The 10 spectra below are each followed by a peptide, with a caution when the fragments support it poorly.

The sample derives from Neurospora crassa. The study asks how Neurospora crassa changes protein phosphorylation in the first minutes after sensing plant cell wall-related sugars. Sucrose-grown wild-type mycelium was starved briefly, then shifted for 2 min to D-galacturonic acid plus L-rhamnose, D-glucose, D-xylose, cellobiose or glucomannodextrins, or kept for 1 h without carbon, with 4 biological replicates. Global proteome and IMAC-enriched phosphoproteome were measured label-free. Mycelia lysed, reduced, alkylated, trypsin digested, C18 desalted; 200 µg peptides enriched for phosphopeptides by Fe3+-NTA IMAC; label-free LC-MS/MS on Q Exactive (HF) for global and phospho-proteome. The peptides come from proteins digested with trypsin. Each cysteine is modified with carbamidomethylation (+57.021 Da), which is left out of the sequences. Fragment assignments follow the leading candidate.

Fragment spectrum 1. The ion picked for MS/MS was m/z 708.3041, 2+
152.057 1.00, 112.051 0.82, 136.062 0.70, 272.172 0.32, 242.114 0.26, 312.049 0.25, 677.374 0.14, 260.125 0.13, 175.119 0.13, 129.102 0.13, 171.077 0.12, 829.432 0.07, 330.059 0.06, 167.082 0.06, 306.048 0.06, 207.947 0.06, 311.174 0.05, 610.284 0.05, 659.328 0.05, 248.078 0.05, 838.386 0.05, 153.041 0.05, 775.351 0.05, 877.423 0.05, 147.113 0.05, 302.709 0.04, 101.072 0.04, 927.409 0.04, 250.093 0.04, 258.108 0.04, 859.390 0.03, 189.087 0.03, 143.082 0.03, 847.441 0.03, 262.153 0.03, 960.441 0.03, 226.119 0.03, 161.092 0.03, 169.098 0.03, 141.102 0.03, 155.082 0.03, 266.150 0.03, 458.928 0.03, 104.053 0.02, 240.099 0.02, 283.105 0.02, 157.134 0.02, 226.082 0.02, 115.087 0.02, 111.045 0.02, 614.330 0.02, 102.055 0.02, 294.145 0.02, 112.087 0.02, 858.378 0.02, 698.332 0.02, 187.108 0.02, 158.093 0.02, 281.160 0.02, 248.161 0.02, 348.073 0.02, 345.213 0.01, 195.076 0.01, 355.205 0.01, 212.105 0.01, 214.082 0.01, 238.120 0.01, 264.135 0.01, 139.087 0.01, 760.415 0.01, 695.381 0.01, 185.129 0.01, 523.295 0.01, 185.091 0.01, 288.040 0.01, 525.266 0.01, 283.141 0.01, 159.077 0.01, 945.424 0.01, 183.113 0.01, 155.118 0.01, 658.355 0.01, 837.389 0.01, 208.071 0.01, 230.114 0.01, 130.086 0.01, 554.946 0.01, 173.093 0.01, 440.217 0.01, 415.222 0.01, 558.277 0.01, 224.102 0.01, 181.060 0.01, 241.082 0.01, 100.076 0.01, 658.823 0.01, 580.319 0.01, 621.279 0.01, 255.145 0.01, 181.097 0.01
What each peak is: {"175.119": "y1 +R", "272.172": "y2 +P", "621.279": "y5 +PAT[Phospho]", "775.351": "y7 +PG", "189.087": "b2 +TS", "260.125": "b3 +A", "158.093": "y1-NH3", "255.145": "y2-NH3", "355.205": "y3-H3PO4", "523.295": "y5-H3PO4", "580.319": "y6-H3PO4", "677.374": "y7-H3PO4", "171.077": "b2-H2O", "242.114": "b3-H2O", "161.092": "a2", "226.119": "internal GPA", "112.087": "imm(R-NH3)"}
Candidate: TSALST[Phospho]PGPAT[Phospho]PR (prob. 50%); or TSALS[Phospho]TPGPAT[Phospho]PR (prob. 45%)

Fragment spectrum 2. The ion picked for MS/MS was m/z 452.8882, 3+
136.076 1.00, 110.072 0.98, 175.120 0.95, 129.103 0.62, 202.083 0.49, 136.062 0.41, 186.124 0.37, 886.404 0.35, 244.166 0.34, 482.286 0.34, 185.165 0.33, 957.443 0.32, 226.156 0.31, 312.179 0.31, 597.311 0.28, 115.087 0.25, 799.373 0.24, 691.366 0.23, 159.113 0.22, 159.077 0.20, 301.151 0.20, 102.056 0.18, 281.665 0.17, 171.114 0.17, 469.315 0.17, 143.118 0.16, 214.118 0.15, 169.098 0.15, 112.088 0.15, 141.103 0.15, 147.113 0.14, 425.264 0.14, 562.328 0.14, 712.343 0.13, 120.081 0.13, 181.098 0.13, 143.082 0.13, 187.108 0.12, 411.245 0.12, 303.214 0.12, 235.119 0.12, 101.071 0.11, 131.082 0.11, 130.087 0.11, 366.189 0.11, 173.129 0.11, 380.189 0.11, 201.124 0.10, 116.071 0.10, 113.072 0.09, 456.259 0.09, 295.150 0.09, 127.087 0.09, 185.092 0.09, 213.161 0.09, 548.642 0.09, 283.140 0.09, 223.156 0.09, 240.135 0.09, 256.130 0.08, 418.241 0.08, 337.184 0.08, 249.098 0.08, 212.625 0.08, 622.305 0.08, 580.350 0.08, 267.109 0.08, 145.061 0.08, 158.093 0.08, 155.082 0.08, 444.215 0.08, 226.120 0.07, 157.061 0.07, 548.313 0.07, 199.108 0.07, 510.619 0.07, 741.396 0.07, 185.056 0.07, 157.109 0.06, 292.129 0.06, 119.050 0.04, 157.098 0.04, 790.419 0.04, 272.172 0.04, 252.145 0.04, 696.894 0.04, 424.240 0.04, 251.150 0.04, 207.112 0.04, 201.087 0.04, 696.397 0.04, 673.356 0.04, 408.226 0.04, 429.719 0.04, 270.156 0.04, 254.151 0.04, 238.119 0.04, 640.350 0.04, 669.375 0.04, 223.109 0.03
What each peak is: {"175.120": "y1 +R", "312.179": "y2 +H", "411.245": "y3 +V", "482.286": "y4 +A", "597.311": "y5 +D", "712.343": "y6 +D", "799.373": "y7 +S", "886.404": "y8 +S", "957.443": "y9 +A", "187.108": "b2 +VS", "301.151": "b3 +N", "157.109": "y1-H2O", "158.093": "y1-NH3", "295.150": "y2-NH3", "169.098": "b2-H2O", "283.140": "b3-H2O", "159.113": "a2", "110.072": "imm(H)", "112.088": "imm(R-NH3)"}
Candidate: VSNVASSDDAVHR (prob. 99%)
Modified residues: none
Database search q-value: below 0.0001

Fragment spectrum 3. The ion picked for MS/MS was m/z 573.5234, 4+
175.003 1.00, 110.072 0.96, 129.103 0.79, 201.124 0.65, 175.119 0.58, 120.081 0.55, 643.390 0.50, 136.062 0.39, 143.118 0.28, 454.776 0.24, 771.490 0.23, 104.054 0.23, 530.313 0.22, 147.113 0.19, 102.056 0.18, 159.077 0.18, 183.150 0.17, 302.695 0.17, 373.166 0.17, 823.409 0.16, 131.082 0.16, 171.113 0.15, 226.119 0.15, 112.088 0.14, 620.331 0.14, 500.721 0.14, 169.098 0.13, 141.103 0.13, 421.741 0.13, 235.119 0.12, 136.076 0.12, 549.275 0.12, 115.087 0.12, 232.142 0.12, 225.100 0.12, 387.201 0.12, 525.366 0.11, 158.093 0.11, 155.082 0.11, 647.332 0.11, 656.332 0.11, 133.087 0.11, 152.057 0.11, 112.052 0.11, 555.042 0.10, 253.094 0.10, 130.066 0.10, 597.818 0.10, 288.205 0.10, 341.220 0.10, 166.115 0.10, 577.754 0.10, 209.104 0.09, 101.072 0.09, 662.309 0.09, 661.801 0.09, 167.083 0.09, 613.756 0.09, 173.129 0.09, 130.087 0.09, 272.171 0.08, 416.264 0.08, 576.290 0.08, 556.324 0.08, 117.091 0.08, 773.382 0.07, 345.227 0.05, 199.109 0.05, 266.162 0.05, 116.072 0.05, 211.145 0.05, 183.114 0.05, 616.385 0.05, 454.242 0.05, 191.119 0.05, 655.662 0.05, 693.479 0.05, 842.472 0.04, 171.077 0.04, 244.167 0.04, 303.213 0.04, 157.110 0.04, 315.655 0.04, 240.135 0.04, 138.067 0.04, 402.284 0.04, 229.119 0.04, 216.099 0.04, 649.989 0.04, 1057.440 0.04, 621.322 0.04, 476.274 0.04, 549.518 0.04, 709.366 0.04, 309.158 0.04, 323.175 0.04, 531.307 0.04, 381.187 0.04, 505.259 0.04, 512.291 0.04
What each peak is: {"175.119": "y1 +R", "232.142": "y2 +G", "345.227": "y3 +L", "416.264": "y4 +A", "530.313": "y5 +N", "643.390": "y6 +L", "771.490": "y7 +K", "454.776": "y8 2+ +H", "512.291": "y9 2+ +D", "620.331": "y11 2+ +SE", "229.119": "b2 +DL", "157.110": "y1-H2O", "158.093": "y1-NH3", "454.242": "b4-H3PO4", "709.366": "b7-H3PO4", "823.409": "b8-H3PO4", "201.124": "a2", "102.056": "imm(E)", "104.054": "imm(M)", "110.072": "imm(H)", "112.088": "imm(R-NH3)"}
Candidate: DLS[Phospho]RPGTNMSEDHKLNALGR (prob. 70%); or DLSRPGT[Phospho]NMSEDHKLNALGR (prob. 20%)

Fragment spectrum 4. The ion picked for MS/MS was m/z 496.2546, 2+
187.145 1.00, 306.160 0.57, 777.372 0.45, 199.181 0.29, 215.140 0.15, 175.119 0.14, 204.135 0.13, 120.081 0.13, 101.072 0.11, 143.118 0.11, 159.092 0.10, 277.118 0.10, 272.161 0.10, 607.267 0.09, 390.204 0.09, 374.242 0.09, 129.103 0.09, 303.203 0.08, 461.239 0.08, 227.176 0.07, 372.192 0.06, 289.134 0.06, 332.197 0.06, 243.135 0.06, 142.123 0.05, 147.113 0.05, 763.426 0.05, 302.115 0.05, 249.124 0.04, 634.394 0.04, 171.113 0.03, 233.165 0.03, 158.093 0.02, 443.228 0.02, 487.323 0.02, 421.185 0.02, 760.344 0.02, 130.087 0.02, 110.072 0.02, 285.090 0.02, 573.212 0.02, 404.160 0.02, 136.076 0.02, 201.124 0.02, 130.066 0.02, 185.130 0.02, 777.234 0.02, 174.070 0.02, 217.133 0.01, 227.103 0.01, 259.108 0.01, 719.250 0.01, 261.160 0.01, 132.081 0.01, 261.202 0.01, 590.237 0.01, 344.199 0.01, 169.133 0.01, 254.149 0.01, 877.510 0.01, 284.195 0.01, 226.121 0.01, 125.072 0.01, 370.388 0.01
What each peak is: {"175.119": "y1 +R", "306.160": "y2 +M", "421.185": "y3 +D", "607.267": "y4 +W", "777.372": "y6 +GI", "215.140": "b2 +TI", "272.161": "b3 +G", "158.093": "y1-NH3", "289.134": "y2-NH3", "404.160": "y3-NH3", "590.237": "y4-NH3", "760.344": "y6-NH3", "254.149": "b3-H2O", "187.145": "a2", "143.118": "internal IG-CO", "171.113": "internal IG", "284.195": "internal IGI", "302.115": "internal WD", "159.092": "imm(W)"}
Candidate: TIGIWDMR (prob. 99%)
Modified residues: none
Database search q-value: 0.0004

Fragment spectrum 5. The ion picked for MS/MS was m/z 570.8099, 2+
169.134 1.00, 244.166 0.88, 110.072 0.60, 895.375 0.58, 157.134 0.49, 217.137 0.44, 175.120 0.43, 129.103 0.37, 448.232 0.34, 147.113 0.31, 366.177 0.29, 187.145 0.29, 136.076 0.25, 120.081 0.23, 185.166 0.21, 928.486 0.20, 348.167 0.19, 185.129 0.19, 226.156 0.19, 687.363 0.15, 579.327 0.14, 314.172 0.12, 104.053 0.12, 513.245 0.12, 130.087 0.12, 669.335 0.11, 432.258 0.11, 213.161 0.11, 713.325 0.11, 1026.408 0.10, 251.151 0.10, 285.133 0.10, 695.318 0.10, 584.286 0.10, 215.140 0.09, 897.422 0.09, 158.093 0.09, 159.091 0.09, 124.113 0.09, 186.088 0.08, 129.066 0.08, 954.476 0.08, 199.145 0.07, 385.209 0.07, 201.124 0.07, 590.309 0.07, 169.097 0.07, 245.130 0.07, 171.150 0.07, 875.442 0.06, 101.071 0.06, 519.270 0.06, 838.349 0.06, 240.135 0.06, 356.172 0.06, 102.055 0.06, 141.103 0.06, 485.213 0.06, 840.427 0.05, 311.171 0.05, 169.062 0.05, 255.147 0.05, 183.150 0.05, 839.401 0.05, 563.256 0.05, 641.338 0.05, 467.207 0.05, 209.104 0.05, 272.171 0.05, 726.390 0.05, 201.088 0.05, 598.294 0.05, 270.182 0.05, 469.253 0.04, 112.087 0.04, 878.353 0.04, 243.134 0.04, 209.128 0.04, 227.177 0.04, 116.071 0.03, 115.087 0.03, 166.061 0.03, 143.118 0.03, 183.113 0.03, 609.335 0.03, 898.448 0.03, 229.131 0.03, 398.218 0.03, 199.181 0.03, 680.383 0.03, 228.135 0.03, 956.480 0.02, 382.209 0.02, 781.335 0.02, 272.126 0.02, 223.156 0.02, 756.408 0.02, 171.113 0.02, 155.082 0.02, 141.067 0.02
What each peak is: {"147.113": "y1 +K", "244.166": "y2 +P", "609.335": "y5 +HLD", "756.408": "y6 +F", "956.480": "y8 +EA", "185.129": "b2 +AL", "314.172": "b3 +E", "385.209": "b4 +A", "669.335": "b6 +FH", "129.103": "y1-H2O", "130.087": "y1-NH3", "226.156": "y2-H2O", "157.134": "a2", "641.338": "a6", "356.172": "internal AFH", "366.177": "internal HLD", "398.218": "internal FHL", "469.253": "internal AFHL", "485.213": "internal EAFH", "513.245": "internal FHLD", "102.055": "imm(E)", "110.072": "imm(H)", "120.081": "imm(F)"}
Candidate: ALEAFHLDPK (prob. 90%)
Modified residues: none
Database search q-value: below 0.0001

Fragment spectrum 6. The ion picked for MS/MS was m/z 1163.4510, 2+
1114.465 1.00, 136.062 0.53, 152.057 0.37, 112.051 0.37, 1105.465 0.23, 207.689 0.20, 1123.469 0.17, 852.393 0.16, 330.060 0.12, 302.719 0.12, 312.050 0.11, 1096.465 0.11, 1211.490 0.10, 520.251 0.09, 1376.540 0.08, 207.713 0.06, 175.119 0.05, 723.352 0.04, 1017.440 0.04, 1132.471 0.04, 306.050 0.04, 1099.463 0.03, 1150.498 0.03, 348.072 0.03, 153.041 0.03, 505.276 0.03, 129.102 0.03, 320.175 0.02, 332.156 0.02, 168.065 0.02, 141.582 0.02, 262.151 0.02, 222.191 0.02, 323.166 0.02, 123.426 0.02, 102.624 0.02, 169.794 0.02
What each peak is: {"175.119": "y1 +R", "262.151": "y2 +S", "505.276": "y5 +GVS", "723.352": "y7 +SM", "852.393": "y8 +E", "1096.465": "y10 +ED", "1211.490": "y11 +D", "320.175": "b2 +RY", "520.251": "b4 +AE", "332.156": "y3-NH3", "1017.440": "b9-H3PO4", "1132.471": "b10-H3PO4", "1376.540": "b12-H3PO4", "1114.465": "precursor-H3PO4 2+"}
Candidate: RYAEQQGS[Phospho]DDEDESMGVSSR (prob. 90%)
Modified residues: phosphorylation on S8
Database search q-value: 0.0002

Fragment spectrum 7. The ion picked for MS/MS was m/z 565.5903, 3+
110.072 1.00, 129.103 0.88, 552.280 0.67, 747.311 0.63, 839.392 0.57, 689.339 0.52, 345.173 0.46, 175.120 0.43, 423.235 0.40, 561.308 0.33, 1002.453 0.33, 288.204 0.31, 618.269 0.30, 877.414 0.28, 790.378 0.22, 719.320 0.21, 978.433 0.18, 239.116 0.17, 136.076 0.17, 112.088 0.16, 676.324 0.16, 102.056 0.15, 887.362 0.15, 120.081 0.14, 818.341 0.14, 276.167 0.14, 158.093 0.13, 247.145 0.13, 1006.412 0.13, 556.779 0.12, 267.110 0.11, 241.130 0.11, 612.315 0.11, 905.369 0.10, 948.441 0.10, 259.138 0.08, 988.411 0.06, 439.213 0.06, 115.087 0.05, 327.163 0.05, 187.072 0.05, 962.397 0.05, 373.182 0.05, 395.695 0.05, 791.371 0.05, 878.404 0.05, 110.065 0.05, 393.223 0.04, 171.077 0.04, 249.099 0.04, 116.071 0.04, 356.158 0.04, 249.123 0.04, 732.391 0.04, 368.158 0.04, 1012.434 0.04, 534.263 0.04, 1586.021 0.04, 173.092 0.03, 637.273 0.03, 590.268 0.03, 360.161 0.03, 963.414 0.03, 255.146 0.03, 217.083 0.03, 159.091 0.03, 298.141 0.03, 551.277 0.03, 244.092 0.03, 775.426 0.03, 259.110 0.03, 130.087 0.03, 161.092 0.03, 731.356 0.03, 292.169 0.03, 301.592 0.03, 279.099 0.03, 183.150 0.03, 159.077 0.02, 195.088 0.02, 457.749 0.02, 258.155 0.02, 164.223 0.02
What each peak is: {"175.120": "y1 +R", "276.167": "y2 +T", "423.235": "y3 +F", "552.280": "y4 +E", "689.339": "y5 +H", "345.173": "y5 2+", "790.378": "y6 +T", "395.695": "y6 2+", "877.414": "y7 +S", "439.213": "y7 2+", "948.441": "y8 +A", "719.320": "y13 2+", "258.155": "b2 +TR", "373.182": "b3 +D", "618.269": "b6 +MGG", "747.311": "b7 +E", "818.341": "b8 +A", "905.369": "b9 +S", "1006.412": "b10 +T", "158.093": "y1-NH3", "259.138": "y2-NH3", "534.263": "y4-H2O", "241.130": "b2-NH3", "356.158": "b3-NH3", "887.362": "b9-H2O", "988.411": "b10-H2O", "590.268": "a6", "978.433": "a10", "159.077": "internal AS", "187.072": "internal GE", "239.116": "internal TH", "244.092": "internal GGE", "249.099": "internal HE-H2O", "249.123": "internal FT", "267.110": "internal HE", "368.158": "internal THE", "102.056": "imm(E)", "110.072": "imm(H)", "112.088": "imm(R-NH3)", "120.081": "imm(F)"}
Candidate: TRDMGGEASTHEFTR (prob. 99%)
Modified residues: none
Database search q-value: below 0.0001

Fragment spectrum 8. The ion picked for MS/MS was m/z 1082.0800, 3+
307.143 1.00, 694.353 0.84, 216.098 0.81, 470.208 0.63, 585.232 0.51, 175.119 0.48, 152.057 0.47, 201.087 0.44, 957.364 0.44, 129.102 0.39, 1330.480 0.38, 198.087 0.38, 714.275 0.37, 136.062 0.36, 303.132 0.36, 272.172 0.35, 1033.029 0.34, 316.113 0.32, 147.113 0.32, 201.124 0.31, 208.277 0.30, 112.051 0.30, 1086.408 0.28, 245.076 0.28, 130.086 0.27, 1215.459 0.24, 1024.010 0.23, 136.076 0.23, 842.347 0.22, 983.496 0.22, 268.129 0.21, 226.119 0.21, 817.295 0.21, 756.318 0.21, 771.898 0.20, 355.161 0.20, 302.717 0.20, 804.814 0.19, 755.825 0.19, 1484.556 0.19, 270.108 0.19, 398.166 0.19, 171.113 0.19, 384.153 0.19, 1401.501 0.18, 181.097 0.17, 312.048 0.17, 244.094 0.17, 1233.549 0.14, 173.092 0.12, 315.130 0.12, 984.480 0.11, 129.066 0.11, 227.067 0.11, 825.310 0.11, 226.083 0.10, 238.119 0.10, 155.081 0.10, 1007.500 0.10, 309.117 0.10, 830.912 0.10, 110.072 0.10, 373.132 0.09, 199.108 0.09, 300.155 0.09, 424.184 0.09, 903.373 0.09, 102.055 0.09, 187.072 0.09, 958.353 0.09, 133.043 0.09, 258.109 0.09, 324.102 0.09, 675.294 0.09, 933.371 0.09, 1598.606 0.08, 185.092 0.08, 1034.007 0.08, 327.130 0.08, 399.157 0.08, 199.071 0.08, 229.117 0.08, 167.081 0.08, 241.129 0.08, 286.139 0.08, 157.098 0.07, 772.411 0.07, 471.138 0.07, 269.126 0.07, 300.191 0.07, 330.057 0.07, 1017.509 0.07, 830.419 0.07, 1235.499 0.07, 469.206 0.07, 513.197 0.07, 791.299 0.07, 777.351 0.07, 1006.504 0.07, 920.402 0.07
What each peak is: {"147.113": "y1 +K", "307.143": "y2 +C", "470.208": "y3 +Y", "585.232": "y4 +D", "714.275": "y5 +E", "842.347": "y6 +Q", "957.364": "y7 +D", "1086.408": "y8 +E", "1215.459": "y9 +E", "1330.480": "y10 +D", "1401.501": "y11 +A", "216.098": "b2 +TN", "303.132": "b3 +S", "675.294": "b7", "920.402": "b10 +SSA", "1235.499": "b13 +AED", "129.102": "y1-H2O", "130.086": "y1-NH3", "825.310": "y6-NH3", "1484.556": "y12-H3PO4", "1598.606": "y13-H3PO4", "198.087": "b2-H2O", "199.071": "b2-NH3", "903.373": "b10-NH3", "268.129": "internal SPT-H2O", "286.139": "internal SPT", "300.155": "internal DIA", "315.130": "internal AEN", "316.113": "internal AED", "102.055": "imm(E)", "133.043": "imm(C(cam))", "136.076": "imm(Y)"}
Candidate: TNSPTSSSSAAEDIAENT[Phospho]ADEEDQEDYCK (prob. 95%)
Modified residues: phosphorylation on T18
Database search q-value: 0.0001

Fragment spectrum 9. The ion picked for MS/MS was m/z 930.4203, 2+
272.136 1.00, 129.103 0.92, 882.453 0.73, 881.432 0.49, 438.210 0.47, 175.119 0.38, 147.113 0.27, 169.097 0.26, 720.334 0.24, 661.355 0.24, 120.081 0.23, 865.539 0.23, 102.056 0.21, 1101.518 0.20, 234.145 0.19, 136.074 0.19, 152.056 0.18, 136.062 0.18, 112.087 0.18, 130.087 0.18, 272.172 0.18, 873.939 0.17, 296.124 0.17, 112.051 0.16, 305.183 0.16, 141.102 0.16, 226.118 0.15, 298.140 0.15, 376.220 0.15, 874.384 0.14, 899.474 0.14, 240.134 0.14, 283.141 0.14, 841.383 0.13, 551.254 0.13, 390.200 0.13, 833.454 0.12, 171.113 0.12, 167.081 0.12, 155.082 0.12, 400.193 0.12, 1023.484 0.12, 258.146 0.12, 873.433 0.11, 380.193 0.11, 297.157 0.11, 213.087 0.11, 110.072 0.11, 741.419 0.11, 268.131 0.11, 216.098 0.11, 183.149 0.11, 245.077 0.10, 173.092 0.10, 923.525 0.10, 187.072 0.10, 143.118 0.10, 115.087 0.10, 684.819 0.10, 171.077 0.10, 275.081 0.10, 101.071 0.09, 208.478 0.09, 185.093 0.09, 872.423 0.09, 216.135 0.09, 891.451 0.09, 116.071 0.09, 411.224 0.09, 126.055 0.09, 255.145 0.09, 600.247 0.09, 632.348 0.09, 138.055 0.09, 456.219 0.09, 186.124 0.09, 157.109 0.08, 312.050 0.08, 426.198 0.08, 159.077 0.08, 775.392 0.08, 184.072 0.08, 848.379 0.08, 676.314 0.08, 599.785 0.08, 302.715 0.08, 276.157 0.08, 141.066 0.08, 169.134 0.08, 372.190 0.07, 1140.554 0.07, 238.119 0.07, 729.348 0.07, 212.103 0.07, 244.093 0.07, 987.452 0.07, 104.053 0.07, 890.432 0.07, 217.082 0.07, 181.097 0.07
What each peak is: {"147.113": "y1 +K", "234.145": "y2 +S", "305.183": "y3 +A", "376.220": "y4 +A", "661.355": "y7 +PST", "775.392": "y8 +N", "272.136": "b2 +RD", "456.219": "b4 +PS", "600.247": "b10 2+", "129.103": "y1-H2O", "130.087": "y1-NH3", "216.135": "y2-H2O", "438.210": "b4-H2O", "874.384": "b8-H3PO4", "1101.518": "b10-H3PO4", "551.254": "b10-H3PO4 2+", "599.785": "b11-H3PO4 2+", "729.348": "b14-H3PO4 2+", "881.432": "precursor-H3PO4 2+", "110.072": "imm(H)", "112.087": "imm(R-NH3)"}
Candidate: RDPSPS[Phospho]HDINPSTAASK (prob. 50%); or RDPS[Phospho]PSHDINPSTAASK (prob. 50%)

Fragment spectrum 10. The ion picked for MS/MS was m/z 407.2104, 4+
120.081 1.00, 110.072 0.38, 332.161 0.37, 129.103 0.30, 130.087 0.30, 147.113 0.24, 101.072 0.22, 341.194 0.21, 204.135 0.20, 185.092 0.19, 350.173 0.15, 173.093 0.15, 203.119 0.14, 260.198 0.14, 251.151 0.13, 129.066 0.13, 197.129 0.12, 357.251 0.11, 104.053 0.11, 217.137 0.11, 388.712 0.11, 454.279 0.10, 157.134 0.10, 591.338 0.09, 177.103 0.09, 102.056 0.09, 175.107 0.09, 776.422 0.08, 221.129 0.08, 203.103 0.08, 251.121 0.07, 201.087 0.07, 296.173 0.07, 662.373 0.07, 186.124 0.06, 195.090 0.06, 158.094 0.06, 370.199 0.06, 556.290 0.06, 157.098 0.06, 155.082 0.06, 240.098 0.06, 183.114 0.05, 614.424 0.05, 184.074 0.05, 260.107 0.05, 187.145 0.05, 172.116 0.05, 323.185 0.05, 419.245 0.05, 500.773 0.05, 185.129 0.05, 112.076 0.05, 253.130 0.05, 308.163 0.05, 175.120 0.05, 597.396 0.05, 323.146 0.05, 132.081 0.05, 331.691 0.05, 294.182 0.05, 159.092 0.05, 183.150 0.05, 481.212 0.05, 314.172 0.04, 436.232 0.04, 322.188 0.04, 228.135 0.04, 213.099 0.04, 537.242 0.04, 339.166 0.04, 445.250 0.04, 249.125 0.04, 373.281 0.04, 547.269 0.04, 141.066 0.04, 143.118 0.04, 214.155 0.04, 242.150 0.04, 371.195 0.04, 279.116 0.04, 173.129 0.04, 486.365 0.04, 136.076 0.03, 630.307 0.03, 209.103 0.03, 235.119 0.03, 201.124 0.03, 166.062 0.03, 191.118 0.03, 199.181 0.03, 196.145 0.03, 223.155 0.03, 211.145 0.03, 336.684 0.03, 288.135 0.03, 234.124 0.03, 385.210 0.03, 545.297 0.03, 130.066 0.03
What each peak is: {"147.113": "y1 +K", "204.135": "y2 +G", "341.194": "y3 +H", "454.279": "y4 +L", "591.338": "y5 +H", "296.173": "y5 2+", "662.373": "y6 +A", "331.691": "y6 2+", "776.422": "y7 +N", "388.712": "y7 2+", "445.250": "y8 2+ +I", "203.103": "b2 +TT", "350.173": "b3 +F", "481.212": "b4 +M", "129.103": "y1-H2O", "130.087": "y1-NH3", "186.124": "y2-H2O", "323.185": "y3-H2O", "500.773": "y9-NH3 2+", "185.092": "b2-H2O", "332.161": "b3-H2O", "175.107": "a2", "195.090": "internal HG", "209.103": "internal AH", "214.155": "internal QI-CO", "221.129": "internal TF-CO", "223.155": "internal HL-CO", "228.135": "internal IN", "242.150": "internal QI", "249.125": "internal TF", "251.121": "internal FM-CO", "251.151": "internal HL", "260.107": "internal MQ", "279.116": "internal FM", "322.188": "internal AHL", "323.146": "internal NAH", "436.232": "internal INAH", "101.072": "imm(Q)", "104.053": "imm(M)", "110.072": "imm(H)", "120.081": "imm(F)"}
Candidate: TTFMQQINAHLHGK (prob. 99%)
Modified residues: none
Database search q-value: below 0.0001